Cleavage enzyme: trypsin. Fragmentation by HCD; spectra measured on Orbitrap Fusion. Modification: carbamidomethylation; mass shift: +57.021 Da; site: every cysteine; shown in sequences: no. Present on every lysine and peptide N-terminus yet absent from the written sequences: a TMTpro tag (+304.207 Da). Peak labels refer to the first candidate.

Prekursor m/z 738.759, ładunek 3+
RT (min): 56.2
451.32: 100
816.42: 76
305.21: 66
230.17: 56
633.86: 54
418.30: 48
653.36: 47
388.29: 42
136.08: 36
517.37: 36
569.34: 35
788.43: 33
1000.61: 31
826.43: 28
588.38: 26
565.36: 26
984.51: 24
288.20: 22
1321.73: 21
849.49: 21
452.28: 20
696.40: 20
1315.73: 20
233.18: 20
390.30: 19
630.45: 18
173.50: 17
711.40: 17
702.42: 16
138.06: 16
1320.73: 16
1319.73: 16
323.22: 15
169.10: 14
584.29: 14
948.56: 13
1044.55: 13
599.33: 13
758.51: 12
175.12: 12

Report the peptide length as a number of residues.
The peptide has 14 residues.

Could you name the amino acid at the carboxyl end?
The residue is lysine (K).

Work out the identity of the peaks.
451.32	y1
588.38	y2
702.42	y3
849.49	y4
948.56	y5
418.30	b1
517.37	b2
630.45	b3
758.51	b4
1000.61	b7
569.34	b8++
633.86	b9++
390.30	a1
305.21	whole tag

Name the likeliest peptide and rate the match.
- LVLQNGAHEVFNHK	very strong

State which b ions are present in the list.
b1, b2, b3, b4, b7, b8 and b9.